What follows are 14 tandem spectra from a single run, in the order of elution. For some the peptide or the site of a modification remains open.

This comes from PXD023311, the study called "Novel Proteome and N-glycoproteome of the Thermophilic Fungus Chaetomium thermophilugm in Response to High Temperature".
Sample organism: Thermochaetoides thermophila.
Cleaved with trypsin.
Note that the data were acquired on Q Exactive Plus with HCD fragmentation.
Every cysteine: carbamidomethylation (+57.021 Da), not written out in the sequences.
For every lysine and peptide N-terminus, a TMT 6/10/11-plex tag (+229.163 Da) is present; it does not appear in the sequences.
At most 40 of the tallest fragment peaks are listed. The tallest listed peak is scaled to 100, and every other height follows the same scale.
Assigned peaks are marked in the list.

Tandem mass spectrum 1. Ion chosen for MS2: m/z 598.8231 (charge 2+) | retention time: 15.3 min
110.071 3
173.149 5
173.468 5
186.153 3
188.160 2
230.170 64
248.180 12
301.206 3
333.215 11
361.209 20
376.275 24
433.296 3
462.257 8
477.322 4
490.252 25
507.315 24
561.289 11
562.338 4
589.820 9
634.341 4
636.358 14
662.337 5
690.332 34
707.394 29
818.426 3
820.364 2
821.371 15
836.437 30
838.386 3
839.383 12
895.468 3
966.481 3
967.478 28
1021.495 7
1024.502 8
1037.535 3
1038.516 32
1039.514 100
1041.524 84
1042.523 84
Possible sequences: none found
Observed mass: 1195.632 Da

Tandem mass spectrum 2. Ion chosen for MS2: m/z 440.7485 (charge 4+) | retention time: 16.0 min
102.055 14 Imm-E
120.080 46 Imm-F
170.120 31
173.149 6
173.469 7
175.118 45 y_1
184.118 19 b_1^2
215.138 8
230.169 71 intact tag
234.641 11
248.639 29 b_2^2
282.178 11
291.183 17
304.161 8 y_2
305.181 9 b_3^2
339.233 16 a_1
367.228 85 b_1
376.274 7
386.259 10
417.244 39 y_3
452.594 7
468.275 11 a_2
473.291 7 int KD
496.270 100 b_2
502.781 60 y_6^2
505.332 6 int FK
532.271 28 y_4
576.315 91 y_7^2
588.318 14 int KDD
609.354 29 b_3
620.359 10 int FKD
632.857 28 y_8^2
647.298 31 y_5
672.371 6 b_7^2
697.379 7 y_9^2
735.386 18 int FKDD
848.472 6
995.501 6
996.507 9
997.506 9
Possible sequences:
#1 HELFKDDLER (0.99)
From protein: E3 ubiquitin-protein ligase PEP5 (CTHT_0015500, G0S204) | Observed mass: 1758.965 Da | Stretches of unproven order: none

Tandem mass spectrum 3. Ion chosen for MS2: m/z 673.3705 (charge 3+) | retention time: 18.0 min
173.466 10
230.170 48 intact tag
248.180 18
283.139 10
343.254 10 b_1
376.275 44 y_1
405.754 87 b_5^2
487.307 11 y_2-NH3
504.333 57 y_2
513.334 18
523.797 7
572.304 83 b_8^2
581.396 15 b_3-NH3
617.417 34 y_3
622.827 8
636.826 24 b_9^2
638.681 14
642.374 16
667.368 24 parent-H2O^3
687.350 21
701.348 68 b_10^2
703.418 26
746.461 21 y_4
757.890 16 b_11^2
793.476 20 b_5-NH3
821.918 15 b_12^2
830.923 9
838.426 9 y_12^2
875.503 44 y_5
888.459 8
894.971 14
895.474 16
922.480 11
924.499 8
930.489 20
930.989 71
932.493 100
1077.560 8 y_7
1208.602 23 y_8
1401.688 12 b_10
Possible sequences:
#1 IVRPDMSDEEIQK (0.99)
From protein: t-SNARE coiled-coil homology domain-containing protein (CTHT_0048070, G0SAW9) | Observed mass: 2017.090 Da | Stretches of unproven order: V2-D5, S7-D8

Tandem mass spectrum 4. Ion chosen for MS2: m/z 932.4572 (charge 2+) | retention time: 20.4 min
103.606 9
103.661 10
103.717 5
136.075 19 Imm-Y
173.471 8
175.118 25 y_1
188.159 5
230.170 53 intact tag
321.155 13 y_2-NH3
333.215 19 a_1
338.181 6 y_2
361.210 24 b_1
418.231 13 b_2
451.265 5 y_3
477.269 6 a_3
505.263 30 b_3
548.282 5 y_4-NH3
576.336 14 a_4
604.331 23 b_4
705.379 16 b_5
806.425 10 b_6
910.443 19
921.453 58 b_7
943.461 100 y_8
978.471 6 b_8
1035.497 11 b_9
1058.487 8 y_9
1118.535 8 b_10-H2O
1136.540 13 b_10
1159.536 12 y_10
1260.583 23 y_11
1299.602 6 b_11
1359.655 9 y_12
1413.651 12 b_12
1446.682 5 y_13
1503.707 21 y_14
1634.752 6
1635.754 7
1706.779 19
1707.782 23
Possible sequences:
#1 MGSVTTDGGTYNIYR (0.99)
From protein: Endo-1,4-beta-xylanase (CTHT_0042130, G0SAF9) | Observed mass: 1862.900 Da | Stretches of unproven order: none

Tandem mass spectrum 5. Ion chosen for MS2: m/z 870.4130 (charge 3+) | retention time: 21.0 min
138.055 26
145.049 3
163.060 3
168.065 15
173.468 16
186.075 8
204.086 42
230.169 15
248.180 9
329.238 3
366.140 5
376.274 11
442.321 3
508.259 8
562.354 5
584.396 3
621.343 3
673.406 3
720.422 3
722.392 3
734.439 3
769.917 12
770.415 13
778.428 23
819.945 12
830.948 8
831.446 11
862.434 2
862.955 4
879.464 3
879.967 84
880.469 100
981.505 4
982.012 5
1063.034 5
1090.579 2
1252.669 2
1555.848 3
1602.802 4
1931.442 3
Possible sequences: no peptide assigned
Observed mass: 2608.217 Da

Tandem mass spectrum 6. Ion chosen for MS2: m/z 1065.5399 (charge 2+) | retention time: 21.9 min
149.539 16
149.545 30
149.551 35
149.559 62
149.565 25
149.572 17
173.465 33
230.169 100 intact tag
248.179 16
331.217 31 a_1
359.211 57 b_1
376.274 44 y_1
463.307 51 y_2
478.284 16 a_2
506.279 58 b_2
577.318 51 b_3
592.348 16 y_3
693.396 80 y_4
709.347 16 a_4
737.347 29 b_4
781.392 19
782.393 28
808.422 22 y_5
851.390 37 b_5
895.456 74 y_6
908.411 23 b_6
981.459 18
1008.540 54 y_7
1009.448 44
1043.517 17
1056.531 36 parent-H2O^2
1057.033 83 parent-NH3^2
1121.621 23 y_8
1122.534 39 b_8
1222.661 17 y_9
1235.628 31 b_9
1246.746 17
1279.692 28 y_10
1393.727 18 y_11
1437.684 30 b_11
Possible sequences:
#1 EFACNGTIISDTESK (0.99)
From protein: SUI1 domain-containing protein (CTHT_0011990, G0S115) | Observed mass: 2129.065 Da | Stretches of unproven order: none

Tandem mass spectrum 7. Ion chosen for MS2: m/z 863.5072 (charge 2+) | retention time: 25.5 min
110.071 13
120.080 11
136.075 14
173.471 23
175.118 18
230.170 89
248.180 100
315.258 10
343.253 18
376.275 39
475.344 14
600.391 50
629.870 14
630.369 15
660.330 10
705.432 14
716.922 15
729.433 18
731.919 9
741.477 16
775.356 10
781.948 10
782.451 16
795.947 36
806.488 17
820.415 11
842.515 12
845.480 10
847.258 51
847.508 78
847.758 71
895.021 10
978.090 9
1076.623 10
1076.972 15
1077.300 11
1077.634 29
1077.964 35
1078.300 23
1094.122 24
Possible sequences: not identified
Observed mass: 1725.000 Da

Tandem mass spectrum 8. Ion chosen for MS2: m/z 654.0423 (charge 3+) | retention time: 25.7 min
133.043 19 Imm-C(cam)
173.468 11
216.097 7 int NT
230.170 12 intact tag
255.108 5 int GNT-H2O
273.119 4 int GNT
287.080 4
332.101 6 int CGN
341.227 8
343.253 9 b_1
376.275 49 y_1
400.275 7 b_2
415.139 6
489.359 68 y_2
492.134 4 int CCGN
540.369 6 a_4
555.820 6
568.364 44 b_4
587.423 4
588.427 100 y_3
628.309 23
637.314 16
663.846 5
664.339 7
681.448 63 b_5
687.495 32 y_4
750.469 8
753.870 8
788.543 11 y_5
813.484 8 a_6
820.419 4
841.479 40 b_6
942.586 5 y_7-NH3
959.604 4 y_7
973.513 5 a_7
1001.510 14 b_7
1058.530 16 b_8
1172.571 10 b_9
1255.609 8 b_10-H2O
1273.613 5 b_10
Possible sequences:
#1 LGPALCCGNTVVLK (0.99)
From protein: aldehyde dehydrogenase (NAD(+)) (CTHT_0024230, G0S5B6) | Observed mass: 1959.105 Da | Stretches of unproven order: P3-A4

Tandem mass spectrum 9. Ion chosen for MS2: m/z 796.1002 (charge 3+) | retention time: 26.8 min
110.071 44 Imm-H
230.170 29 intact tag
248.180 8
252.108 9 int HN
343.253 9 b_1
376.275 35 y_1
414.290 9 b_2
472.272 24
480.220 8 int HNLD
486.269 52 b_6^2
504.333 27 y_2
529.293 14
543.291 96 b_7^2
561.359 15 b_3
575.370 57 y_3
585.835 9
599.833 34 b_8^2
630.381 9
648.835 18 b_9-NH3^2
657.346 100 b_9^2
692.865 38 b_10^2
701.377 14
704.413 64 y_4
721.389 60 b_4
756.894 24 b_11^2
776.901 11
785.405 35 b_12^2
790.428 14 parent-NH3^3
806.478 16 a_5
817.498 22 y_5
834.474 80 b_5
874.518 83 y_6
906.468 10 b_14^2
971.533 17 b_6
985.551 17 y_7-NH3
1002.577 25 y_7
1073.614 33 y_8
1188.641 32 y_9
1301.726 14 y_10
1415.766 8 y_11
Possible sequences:
#1 LAFCIHNLDAQGLEAQK (0.99)
From protein: Putative chromatin structure remodeling complex protein (CTHT_0037900, G0S882) | Observed mass: 2385.279 Da | Stretches of unproven order: none

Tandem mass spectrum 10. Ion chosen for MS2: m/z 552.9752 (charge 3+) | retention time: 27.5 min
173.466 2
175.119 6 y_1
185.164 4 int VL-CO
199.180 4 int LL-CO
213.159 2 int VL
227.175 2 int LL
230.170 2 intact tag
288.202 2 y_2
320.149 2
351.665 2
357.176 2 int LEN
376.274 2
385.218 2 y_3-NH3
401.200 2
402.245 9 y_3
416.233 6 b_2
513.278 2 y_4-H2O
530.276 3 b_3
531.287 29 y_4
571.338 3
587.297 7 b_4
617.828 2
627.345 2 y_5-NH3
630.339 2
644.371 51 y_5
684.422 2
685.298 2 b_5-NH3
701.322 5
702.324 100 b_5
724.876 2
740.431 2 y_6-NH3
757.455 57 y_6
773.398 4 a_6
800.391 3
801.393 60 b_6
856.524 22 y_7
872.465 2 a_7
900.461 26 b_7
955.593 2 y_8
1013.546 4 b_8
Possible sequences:
#1 ADNGDVVLLENLR (0.99)
From protein: Phosphoglycerate kinase (CTHT_0037370, G0S7X8) | Observed mass: 1655.904 Da | Stretches of unproven order: A1-D2

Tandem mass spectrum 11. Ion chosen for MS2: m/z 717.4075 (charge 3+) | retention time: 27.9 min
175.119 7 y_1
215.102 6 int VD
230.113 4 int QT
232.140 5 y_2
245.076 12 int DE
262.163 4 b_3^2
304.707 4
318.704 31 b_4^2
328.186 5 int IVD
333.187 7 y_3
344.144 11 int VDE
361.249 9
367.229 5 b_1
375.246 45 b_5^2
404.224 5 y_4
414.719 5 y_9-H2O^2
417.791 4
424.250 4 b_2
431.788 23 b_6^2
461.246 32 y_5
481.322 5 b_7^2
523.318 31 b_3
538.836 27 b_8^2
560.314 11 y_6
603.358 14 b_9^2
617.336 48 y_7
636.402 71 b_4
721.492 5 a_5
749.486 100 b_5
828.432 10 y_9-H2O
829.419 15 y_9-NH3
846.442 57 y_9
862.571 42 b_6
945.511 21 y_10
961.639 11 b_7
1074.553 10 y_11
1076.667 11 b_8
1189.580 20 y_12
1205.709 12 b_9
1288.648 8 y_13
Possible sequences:
#1 HGVLLIVDEVQTGVGATGR (0.99)
From protein: 4-aminobutyrate aminotransferase (CTHT_0025770, G0S677) | Observed mass: 2149.201 Da | Stretches of unproven order: Q11-T12

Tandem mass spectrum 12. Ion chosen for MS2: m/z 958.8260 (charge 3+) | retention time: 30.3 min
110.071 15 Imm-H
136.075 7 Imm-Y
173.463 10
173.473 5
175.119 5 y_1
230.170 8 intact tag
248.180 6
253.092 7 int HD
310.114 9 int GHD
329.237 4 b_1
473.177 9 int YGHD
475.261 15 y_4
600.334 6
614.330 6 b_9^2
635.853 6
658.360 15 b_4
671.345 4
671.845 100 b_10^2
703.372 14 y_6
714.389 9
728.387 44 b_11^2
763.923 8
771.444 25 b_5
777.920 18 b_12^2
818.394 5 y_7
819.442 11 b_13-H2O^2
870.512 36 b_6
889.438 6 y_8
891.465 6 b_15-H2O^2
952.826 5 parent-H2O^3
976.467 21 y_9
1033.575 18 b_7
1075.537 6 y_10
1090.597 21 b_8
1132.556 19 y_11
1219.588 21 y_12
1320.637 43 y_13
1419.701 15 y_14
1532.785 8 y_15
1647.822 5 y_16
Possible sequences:
#1 VAEEIVYGHDLVTSGVSADLDQATR (0.99)
From protein: AAA+ ATPase domain-containing protein (CTHT_0001590, G0RZ38) | Observed mass: 2873.456 Da | Stretches of unproven order: A2-E4, L20-D21, Q22-T24

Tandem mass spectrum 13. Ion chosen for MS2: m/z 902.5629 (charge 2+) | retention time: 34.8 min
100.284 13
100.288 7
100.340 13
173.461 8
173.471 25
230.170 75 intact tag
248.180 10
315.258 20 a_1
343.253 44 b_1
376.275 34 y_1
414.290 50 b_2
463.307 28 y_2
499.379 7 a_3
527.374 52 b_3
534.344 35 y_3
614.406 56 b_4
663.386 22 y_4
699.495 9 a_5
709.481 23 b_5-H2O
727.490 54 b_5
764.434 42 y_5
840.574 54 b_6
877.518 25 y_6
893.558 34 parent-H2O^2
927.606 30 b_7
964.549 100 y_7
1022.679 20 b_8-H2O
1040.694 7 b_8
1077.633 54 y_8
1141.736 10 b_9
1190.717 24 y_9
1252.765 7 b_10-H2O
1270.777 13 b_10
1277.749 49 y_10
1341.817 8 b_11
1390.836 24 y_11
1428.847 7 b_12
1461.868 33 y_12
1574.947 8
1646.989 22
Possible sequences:
#1 LALSLISLTEASK (0.99)
From protein: Sorting nexin MVP1 (CTHT_0072190, G0SFU7) | Observed mass: 1803.111 Da | Stretches of unproven order: none

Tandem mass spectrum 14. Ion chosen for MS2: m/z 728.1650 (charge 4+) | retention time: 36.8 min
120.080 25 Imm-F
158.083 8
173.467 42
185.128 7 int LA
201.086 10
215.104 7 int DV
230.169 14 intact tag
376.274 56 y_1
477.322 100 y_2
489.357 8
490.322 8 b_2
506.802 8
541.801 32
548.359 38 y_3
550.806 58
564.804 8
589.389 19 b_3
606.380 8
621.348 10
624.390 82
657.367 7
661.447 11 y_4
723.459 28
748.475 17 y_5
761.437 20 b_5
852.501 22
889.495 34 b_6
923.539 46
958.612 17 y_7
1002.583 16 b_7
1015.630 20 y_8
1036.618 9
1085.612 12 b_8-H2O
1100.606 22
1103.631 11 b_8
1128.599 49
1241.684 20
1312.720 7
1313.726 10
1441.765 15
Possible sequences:
#1 FLVGDQLTFADVM[Oxidation]VLGPLSLATK (0.99)
From protein: Glutathione S-transferase-like protein (CTHT_0020140, G0S391) | Observed mass: 2908.631 Da | Stretches of unproven order: F1-L2, G4-D5, F9-L15, P17-L18